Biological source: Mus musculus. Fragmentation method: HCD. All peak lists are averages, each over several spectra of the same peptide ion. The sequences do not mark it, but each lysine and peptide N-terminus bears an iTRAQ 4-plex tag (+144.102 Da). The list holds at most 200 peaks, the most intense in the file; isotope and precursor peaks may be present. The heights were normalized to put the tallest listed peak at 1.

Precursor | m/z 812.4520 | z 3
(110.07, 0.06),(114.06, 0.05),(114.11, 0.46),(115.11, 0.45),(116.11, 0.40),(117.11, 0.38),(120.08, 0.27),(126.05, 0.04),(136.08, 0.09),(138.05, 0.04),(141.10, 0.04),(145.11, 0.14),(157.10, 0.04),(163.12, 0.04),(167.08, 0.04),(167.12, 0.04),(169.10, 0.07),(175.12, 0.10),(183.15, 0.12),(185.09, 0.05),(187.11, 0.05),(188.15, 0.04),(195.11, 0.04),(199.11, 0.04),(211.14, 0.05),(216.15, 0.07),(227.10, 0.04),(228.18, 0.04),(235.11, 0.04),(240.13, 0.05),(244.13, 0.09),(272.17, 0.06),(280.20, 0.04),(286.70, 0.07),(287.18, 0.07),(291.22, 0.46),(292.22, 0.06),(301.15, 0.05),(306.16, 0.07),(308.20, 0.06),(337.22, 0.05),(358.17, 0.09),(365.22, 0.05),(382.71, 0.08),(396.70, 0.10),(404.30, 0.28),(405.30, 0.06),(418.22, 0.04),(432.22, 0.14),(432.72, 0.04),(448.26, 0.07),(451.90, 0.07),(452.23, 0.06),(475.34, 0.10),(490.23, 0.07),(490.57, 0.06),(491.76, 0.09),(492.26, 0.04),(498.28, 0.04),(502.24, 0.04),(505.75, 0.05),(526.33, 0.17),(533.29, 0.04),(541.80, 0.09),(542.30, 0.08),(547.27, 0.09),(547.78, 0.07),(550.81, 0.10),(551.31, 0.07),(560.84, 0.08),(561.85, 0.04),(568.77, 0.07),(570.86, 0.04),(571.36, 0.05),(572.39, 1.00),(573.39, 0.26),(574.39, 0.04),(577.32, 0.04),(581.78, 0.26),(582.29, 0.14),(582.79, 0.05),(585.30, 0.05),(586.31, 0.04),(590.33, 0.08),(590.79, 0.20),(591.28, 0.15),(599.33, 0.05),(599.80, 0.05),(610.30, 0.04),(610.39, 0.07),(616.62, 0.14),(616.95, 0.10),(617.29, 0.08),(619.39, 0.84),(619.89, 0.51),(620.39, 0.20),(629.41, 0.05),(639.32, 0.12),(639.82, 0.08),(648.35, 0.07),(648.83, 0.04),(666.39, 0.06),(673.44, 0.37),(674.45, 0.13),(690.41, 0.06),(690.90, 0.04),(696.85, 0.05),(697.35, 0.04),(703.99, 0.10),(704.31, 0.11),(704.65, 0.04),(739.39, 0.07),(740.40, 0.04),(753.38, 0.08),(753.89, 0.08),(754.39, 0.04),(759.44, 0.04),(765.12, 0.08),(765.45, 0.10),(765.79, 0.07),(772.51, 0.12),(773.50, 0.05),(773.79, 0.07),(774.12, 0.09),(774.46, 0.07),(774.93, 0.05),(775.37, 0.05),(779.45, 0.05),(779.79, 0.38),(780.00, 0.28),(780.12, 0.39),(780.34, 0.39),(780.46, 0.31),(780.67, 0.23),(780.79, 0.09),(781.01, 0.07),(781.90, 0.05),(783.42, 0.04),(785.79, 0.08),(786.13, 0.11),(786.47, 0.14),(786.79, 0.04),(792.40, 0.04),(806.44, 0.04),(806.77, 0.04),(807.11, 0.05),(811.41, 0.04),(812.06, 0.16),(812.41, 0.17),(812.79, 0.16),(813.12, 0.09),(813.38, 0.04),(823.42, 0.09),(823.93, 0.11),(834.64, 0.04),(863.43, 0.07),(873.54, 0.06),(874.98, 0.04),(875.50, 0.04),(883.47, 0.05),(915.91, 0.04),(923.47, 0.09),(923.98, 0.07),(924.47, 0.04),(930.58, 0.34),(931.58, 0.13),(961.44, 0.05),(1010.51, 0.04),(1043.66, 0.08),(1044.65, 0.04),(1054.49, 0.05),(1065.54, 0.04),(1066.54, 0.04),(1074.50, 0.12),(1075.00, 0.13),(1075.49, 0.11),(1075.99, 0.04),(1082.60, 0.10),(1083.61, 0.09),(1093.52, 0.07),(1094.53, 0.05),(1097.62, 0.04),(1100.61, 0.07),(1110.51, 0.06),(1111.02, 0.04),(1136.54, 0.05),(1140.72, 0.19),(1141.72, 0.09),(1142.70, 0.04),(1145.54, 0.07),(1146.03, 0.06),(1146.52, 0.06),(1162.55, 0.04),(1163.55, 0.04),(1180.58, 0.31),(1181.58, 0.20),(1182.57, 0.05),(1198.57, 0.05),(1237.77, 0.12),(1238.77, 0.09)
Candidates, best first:
1. RRS[Phospho]PAAFTSPPIGTVTPALK	0.99
Modified residues: phosphorylation on S3
Chemical formula: C101[13C]6H180N29[15N]2O31P
Bonds covered: 14 of 19
From protein: Polymerase delta-interacting protein 3 (Poldip3, Q8BG81)
Position in protein: 125-144
Fragment matches: 572.39 y4, 619.39 y11^2, 619.89 y11^2 iso1, 114.11 reporter ion, 291.22 y1, 115.11 reporter ion, 116.11 reporter ion, 780.12 precursor-H3PO4^3 iso1, 117.11 reporter ion, 779.79 precursor-H3PO4^3, 673.44 y5, 930.58 y8, 1180.58 b9-H2O, 780.46 precursor-H3PO4^3 iso2, 404.30 y2, 120.08 F immonium, 573.39 y4 iso1, 620.39 y11^2 iso2, 590.79 b9-H2O^2, 1181.58 b9-H2O iso1, 1140.72 y10, 526.33 b3-H3PO4, 591.28 b9-H2O^2 iso1, 432.22 b6^2, 145.11 cleaved tag, 674.45 y5 iso1, 931.58 y8 iso1, 639.32 b10-H2O^2, 1237.77 y11, 183.15 int. PI-CO, 772.51 y6, 823.93 b14-H2O^2 iso1, 396.70 b5^2, 550.81 b9-H3PO4^2, 475.34 y3, 923.47 b16-H2O^2, 780.79 precursor-H3PO4^3 iso3, 1141.72 y10 iso1, 1238.77 y11 iso1, 823.42 b14-H2O^2, 753.89 b12^2 iso1, 753.38 b12^2, 639.82 b10-H2O^2 iso1, 1043.66 y9, 286.70 y4^2, 551.31 b9-H3PO4^2 iso1, 169.10 int. PA, 1100.61 b9-H3PO4, 923.98 b16-H2O^2 iso1, 863.43 b6, 308.20 int. PPI, 405.30 y2 iso1, 292.22 y1 iso1, 571.36 y10^2 iso1, 337.22 y5^2, 240.13 int. PAA, 1182.57 b9-H2O iso2, 365.22 int. PPIG, 807.11 precursor-H2O^3 iso2, 1198.57 b9, 781.90 b13^2, 773.50 y6 iso1, 696.85 b11^2, 775.37 b5-NH3, 599.33 b10-H3PO4^2, 185.09 int. SP, 211.14 int. PI, 599.80 b9^2, 505.75 b7^2, 806.77 precursor-H2O^3 iso1, 432.72 b6^2 iso1, 167.08 int. SP-H2O, 792.40 b5, 199.11 int. TP, 924.47 b16-H2O^2 iso2, 157.10 int. SP-CO, 167.12 int. PP-CO, 754.39 b12^2 iso2, 1044.65 y9 iso1, 1010.51 b7, 697.35 b11^2 iso1, 570.86 y10^2, 574.39 y4 iso2, 1142.70 y10 iso2, 195.11 int. PP, 141.10 int. PA-CO, 806.44 precursor-H2O^3